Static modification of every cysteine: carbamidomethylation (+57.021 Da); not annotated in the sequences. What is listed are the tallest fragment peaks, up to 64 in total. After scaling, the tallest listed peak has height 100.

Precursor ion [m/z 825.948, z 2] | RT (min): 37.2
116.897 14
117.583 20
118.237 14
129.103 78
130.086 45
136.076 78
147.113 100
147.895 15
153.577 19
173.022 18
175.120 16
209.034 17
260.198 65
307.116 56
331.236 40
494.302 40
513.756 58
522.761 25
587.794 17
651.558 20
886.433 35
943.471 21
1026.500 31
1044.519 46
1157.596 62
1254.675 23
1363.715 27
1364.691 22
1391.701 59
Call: RQAVSNTEGTIYAIK [almost certain]
Formula: C71H119N21O24 | Cleavages seen: 7 of 14 | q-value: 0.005 | Source protein: Chaperone protein DnaK (hsp70, Q1Q6N6) | Location: 60-74 | Protein's organism: Kuenenia stuttgartiensis | Measured neutral mass: 1649.881 Da | Order not fixed by the main ion series: R1-E8
Annotation: 129.103 y1-H2O, 130.086 y1-NH3, 136.076 Imm-Y, 147.113 y1, 260.198 y2, 331.236 y3, 494.302 y4, 513.756 b10-H2O++, 522.761 b10++, 886.433 b8, 943.471 b9, 1026.500 b10-H2O, 1044.519 b10, 1157.596 b11, 1391.701 b13

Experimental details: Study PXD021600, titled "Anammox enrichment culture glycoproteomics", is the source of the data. The study's record names Candidatus Kuenenia stuttgartensis and Candidatus Brocadia sapporoensis. The study characterises the surface-layer protein glycosylation of anammox bacteria, mainly Ca. Kuenenia stuttgartiensis, using a new untargeted glycoproteomics approach that bins glycan masses from high-resolution shotgun proteomics data. Enrichment culture biomass and a gel-isolated putative surface-layer protein of Ca. Brocadia sapporoensis were analysed. Conditions of this sample: material: enrichment culture biomass. Proteolysis was carried out with trypsin. Instrument used: Q Exactive. Fragmentation used: HCD.